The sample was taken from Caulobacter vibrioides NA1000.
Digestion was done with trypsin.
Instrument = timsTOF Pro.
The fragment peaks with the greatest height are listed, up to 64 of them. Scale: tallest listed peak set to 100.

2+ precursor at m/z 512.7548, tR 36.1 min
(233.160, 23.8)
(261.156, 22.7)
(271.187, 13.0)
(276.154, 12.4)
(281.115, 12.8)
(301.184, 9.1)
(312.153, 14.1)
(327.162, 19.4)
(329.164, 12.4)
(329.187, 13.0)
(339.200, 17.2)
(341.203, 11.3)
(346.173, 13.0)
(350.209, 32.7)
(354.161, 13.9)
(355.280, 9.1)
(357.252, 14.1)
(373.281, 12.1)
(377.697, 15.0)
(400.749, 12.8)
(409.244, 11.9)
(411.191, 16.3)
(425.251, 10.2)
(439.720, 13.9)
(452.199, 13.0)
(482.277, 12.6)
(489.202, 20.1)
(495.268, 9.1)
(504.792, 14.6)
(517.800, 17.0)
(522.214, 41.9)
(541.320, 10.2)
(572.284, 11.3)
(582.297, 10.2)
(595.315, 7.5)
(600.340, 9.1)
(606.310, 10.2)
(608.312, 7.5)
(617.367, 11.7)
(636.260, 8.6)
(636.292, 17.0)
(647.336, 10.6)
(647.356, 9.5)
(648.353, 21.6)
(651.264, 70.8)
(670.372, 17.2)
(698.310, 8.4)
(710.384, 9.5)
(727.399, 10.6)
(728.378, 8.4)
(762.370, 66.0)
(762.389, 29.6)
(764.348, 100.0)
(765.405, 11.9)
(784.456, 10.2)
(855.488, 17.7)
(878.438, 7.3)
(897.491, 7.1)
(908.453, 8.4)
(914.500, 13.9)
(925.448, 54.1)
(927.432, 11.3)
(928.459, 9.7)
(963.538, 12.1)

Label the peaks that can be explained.
276.154 (y2 +EK), 522.214 (y4 +MD), 651.264 (y5 +E), 764.348 (y6 +I), 261.156 (b2 +FL), 233.160 (a2), 489.202 (int(IEMD))

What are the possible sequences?
1) FLIEMDEK, 95%

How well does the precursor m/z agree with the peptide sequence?
Error in ppm: +0.4 (calculated m/z 512.7546).